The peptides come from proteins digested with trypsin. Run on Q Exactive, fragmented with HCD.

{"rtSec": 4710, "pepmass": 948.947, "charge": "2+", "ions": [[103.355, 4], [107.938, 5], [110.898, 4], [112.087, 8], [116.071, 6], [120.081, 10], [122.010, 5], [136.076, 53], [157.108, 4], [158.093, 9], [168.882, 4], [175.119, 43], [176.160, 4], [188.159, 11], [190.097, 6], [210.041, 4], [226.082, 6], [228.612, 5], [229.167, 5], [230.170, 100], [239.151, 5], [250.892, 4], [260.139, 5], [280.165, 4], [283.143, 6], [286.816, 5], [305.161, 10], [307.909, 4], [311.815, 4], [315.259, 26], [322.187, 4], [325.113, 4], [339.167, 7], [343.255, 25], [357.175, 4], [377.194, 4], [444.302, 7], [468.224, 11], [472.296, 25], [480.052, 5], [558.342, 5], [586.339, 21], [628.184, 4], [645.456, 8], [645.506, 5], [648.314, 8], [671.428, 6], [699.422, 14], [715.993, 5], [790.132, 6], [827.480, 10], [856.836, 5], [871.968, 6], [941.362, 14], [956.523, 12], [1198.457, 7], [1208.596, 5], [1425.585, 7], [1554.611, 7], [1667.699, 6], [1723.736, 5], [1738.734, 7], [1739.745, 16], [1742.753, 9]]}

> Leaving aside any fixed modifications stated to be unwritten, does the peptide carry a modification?
Yes. The peptide carries the following: a TMT 6/10/11-plex tag on the N-terminus and methylthio (MMTS) blocking on C8.

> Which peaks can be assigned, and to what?
175.119 (y1); 322.187 (y2); 648.314 (y4); 941.362 (y7); 1198.457 (y9); 343.255 (b1); 586.339 (b3); 699.422 (b4); 827.480 (b5); 956.523 (b6); 157.108 (y1-18); 158.093 (y1-17); 305.161 (y2-17); 468.224 (y3-17); 315.259 (a1); 558.342 (a3); 671.428 (a4); 357.175 (internal DQL); 112.087 (imm R-17); 120.081 (imm F); 136.076 (imm Y); 230.170 (tag ion)

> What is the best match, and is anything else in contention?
{"[+229.1629]-IDQLQEGC[+45.9877]SYYFR": "secure, 99%"}

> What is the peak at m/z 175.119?
Assignment for m/z 175.119: y1, i.e. the last residue (R), charge 1+.

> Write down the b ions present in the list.
b1, b3, b4, b5 and b6.

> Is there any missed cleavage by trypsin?
No site was missed.

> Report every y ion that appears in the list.
y1, y2, y4, y7 and y9.